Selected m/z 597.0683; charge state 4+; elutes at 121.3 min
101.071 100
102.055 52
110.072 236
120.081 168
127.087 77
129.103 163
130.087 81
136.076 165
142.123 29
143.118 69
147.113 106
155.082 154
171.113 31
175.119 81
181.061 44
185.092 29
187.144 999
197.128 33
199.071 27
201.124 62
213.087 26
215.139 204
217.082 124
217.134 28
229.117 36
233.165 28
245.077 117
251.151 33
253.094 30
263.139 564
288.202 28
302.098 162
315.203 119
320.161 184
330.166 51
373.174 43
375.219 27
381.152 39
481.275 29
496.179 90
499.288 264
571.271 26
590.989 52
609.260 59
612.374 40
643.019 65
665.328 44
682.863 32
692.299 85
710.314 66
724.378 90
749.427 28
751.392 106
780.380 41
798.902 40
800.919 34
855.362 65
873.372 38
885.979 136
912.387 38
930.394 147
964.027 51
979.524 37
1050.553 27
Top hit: TLDEGVGLVHSNIATEHIPSPAK
Estimated probability: 0.99
PTMs: none | Precursor error: +4.4 ppm | Explained intensity: 59% | Organism: Homo sapiens | Neutral mass: 2384.244 Da | Order not fixed by the main ion series: T1-L2, G5-V6, G7-V9, S11-I13, T15-E16, P19-S20, P21-A22
Annotated peaks:
- Imm-E, 102.055
- Imm-H, 110.072
- y1-18, 129.103
- y1-17, 130.087
- internal GL-28, 143.118
- y1, 147.113
- internal GL, 171.113
- internal PS, 185.092
- a2, 187.144
- b2-18, 197.128
- y2-17, 201.124
- b2, 215.139
- internal DE-28, 217.082
- internal LD, 229.117
- internal DE, 245.077
- internal HI, 251.151
- internal DEG, 302.098
- y3, 315.203
- b3, 330.166
- y7^2+, 375.219
- y5-18, 481.275
- y5, 499.288
- y17^3+, 590.989
- y6, 612.374
- y19^3+, 643.019
- y13^2+, 682.863
- y21^3+, 724.378
- y7, 749.427
- y14^2+, 751.392
- y17^2+, 885.979
- y19^2+, 964.027
- y9, 979.524
- y10, 1050.553

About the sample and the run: The biological material was derived from Homo sapiens. The sample: method: Q Exactive, LC-MS/MS. Fragmentation | HCD.